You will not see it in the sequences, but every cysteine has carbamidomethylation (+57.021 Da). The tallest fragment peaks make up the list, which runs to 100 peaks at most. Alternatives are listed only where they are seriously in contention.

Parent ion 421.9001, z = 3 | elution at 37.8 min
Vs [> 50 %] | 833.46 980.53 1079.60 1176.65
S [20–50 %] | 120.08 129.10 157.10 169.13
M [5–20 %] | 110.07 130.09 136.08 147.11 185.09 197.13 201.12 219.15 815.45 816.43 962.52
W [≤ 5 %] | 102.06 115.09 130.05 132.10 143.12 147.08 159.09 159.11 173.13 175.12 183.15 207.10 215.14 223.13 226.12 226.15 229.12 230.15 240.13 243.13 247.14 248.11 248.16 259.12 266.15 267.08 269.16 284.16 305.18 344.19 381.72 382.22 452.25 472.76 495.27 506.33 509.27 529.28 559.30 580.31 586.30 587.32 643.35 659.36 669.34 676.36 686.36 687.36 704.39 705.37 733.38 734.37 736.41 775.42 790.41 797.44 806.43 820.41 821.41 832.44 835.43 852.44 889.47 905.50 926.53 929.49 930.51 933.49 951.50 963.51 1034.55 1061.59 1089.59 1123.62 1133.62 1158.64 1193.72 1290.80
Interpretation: SPVFPRAGFGTK
P(correct): 99%
Precursor mass error: +1.0 ppm
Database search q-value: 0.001
From protein: Desmin (Des, P31001)
Residues: 32-43
Neutral mass: 1262.678 Da
Marked peaks: 120.08 -> imm(F); 129.10 -> y1-H2O; 130.09 -> y1-NH3; 147.11 -> y1; 157.10 -> a2; 169.13 -> internal PV-CO; 185.09 -> b2; 197.13 -> internal PV; 219.15 -> internal VF-CO; 230.15 -> y2-H2O; 247.14 -> internal VF; 248.16 -> y2; 266.15 -> b3-H2O; 284.16 -> b3; 305.18 -> y3; 382.22 -> internal PRAG; 452.25 -> y4; 509.27 -> y5; 529.28 -> internal PRAGF; 559.30 -> b11 2+; 580.31 -> y6; 736.41 -> y7; 815.45 -> y8-H2O; 816.43 -> y8-NH3; 833.46 -> y8; 962.52 -> y9-H2O; 963.51 -> y9-NH3; 980.53 -> y9; 1061.59 -> y10-H2O; 1079.60 -> y10; 1158.64 -> y11-H2O; 1176.65 -> y11

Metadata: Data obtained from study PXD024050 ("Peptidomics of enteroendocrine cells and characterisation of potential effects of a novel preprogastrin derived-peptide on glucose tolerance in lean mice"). The sample derives from Mus musculus. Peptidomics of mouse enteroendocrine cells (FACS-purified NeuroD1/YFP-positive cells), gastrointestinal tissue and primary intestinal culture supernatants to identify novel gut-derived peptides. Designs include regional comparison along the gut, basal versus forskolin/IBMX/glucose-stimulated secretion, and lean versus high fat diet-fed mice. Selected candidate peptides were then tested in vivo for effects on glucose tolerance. Prep note: protease digestion skipped. Spectra from Q Exactive.